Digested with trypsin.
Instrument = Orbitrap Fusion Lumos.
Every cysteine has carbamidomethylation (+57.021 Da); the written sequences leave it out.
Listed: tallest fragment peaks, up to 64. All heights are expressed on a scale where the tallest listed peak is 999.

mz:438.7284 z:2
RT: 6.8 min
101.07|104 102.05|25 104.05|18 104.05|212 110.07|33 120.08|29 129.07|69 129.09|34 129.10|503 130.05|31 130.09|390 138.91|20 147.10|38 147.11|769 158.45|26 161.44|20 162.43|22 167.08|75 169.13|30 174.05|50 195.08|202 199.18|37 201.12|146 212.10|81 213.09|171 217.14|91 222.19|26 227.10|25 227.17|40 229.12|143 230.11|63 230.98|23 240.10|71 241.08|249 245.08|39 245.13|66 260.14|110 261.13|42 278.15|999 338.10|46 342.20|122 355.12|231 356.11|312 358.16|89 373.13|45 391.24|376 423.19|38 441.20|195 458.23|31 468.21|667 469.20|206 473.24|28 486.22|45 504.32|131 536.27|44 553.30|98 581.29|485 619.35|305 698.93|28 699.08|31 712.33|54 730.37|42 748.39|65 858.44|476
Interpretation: QEDLIMK - 99%
Mods: none
Formula: C37H65N9O13S
Theoretical neutral mass: 875.4423 Da
Precursor mass error: -0.0 ppm
Explained intensity: 76%
Bonds covered: 6 of 6
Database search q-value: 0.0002
Measured neutral mass: 875.442 Da
Order not shown by the fragments: none
Explained peaks:
101.07|104 [a1] 102.05|25 [imm E] 104.05|18 [unassigned] 104.05|212 [imm M] 110.07|33 [unassigned] 120.08|29 [unassigned] 129.07|69 [unassigned] 129.09|34 [unassigned] 129.10|503 [y1-H2O] 130.05|31 [unassigned] 130.09|390 [y1-NH3] 138.91|20 [unassigned] 147.10|38 [unassigned] 147.11|769 [y1] 158.45|26 [unassigned] 161.44|20 [unassigned] 162.43|22 [unassigned] 167.08|75 [unassigned] 169.13|30 [unassigned] 174.05|50 [unassigned] 195.08|202 [unassigned] 199.18|37 [int LI-CO] 201.12|146 [int DL-CO] 212.10|81 [unassigned] 213.09|171 [unassigned] 217.14|91 [int IM-CO] 222.19|26 [unassigned] 227.10|25 [unassigned] 227.17|40 [int LI] 229.12|143 [int DL] 230.11|63 [a2] 230.98|23 [unassigned] 240.10|71 [b2-H2O] 241.08|249 [b2-NH3] 245.08|39 [int ED] 245.13|66 [int IM] 260.14|110 [y2-H2O] 261.13|42 [y2-NH3] 278.15|999 [y2] 338.10|46 [unassigned] 342.20|122 [int DLI] 355.12|231 [b3-H2O] 356.11|312 [b3-NH3] 358.16|89 [int EDL] 373.13|45 [b3] 391.24|376 [y3] 423.19|38 [unassigned] 441.20|195 [unassigned] 458.23|31 [a4] 468.21|667 [b4-H2O] 469.20|206 [unassigned] 473.24|28 [unassigned] 486.22|45 [b4] 504.32|131 [y4] 536.27|44 [unassigned] 553.30|98 [unassigned] 581.29|485 [b5-H2O] 619.35|305 [y5] 698.93|28 [unassigned] 699.08|31 [unassigned] 712.33|54 [b6-H2O] 730.37|42 [y6-H2O] 748.39|65 [y6] 858.44|476 [unassigned]